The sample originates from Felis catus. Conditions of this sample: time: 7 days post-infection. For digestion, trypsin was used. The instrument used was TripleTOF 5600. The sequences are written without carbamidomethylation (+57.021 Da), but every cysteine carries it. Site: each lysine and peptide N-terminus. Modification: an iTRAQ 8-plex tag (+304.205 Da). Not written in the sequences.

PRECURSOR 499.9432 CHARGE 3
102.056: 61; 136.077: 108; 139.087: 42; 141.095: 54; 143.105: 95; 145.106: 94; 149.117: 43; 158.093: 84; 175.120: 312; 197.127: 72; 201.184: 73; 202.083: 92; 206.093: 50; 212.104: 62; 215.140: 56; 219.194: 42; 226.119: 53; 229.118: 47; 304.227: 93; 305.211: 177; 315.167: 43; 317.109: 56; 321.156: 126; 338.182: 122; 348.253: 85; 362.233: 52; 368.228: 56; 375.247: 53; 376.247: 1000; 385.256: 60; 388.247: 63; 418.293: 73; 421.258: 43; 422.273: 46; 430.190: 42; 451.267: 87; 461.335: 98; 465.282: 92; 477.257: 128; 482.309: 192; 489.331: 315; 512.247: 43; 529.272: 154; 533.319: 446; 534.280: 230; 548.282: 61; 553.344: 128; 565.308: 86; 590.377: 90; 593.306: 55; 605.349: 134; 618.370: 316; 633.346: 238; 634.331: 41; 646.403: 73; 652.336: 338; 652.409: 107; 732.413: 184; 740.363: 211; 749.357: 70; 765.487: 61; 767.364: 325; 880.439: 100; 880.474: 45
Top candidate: ALELDSNLYR (secure)
Modifications: only the fixed ones
Elemental formula: C59[13C]7H108N17[15N]O21
Calculated mass: 1496.8142 Da
Precursor error: -4.3 ppm
Intensity explained: 52%
Bond coverage: 9 of 9
Taxon: Felis catus
Precursor neutral mass: 1496.808 Da
Residues the ladder does not order: none
What each peak is:
immonium Y 136.077
y1-NH3 158.093
y1 175.120
internal SN 202.083
internal LD 229.118
intact tag 305.211
internal DSN 317.109
y2-NH3 321.156
y2 338.182
a1 348.253
b1 376.247
internal LDSN 430.190
y3 451.267
a2 461.335
b2 489.331
y4-NH3 548.282
y4 565.308
a3 590.377
b3 618.370
y5-H2O 634.331
y5 652.336
y6-H2O 749.357
y6 767.364
y7 880.439